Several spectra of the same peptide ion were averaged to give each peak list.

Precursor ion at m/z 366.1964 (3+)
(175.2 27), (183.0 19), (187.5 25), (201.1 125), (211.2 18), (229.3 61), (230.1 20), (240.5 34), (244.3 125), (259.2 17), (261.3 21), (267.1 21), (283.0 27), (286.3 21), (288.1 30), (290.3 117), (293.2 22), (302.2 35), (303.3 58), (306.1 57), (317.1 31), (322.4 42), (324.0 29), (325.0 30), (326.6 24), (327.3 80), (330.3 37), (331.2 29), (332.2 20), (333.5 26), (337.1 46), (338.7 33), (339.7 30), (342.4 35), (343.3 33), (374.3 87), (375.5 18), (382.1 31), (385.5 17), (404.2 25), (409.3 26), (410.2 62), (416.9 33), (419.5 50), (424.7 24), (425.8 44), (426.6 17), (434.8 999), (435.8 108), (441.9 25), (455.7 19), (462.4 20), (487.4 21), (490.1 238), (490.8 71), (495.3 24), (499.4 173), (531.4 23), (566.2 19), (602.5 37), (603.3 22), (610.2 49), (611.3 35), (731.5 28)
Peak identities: 175.2 [y1] | 303.3 [y2] | 374.3 [y3] | 487.4 [y4] | 244.3 [y4++] | 602.5 [y5] | 731.5 [y6] | 434.8 [y7++] | 290.3 [y7+++] | 499.4 [y8++] | 229.3 [b2] | 495.3 [b4] | 201.1 [a2]
Best hit: VEHEDIAKR, probability 0.99
Mods: none | Bonds covered: 8 of 8 | Source protein: Aminopeptidase N (pepN, P04825) | Organism: Escherichia coli | Order taken from the database: none

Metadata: Sampled organism(s): Escherichia coli. Frag. method: CID. MS2 resolution: low (0.5 m/z tolerance).